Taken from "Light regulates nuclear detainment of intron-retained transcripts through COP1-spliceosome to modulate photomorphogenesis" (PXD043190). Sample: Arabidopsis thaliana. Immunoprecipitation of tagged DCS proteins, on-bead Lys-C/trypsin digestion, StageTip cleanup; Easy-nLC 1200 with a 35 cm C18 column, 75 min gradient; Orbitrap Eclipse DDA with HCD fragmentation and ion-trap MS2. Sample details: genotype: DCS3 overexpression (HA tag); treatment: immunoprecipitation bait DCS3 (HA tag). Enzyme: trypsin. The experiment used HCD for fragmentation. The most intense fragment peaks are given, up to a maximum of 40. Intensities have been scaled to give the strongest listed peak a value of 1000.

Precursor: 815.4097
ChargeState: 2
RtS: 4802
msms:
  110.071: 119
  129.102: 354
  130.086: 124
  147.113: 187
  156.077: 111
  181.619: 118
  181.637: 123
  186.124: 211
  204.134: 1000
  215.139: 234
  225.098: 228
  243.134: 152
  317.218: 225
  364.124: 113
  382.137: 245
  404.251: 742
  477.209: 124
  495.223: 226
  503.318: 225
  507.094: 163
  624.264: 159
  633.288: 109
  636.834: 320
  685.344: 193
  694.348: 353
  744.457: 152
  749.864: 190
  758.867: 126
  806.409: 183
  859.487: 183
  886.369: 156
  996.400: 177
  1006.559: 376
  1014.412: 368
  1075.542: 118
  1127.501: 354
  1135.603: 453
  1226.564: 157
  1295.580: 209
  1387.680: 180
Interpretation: IEN(+0.98)HEFDQLVSIGK
Estimated confidence: 0.99
Chemical formula: C72H112N18O25; Mass error: +0.2 ppm; Share of listed intensity explained: 90%; Bonds covered: 13 of 13; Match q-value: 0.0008; Precursor neutral mass: 1628.805 Da; Order taken from the database: none
Fragment assignments: 147.113: y1+, 204.134: y2+, 317.218: y3+, 404.251: y4+, 503.318: y5+, 744.457: y7+, 859.487: y8+, 1006.559: y9+, 1135.603: y10+, 636.834: y11++, 1387.680: y12+, 694.348: y12++, 758.867: y13++, 243.134: b2+, 495.223: b4+, 624.264: b5+, 886.369: b7+, 1014.412: b8+, 1127.501: b9+, 1226.564: b10+, 129.102: y1-H2O+, 130.086: y1-NH3+, 186.124: y2-H2O+, 685.344: y12-H2O++, 749.864: y13-H2O++, 477.209: b4-H2O+, 996.400: b8-H2O+, 1295.580: b11-H2O+, 215.139: a2+, 806.409: parent-H2O++, 364.124: EN(+0.98)H-H2O internal, 382.137: EN(+0.98)H internal, 110.071: H immonium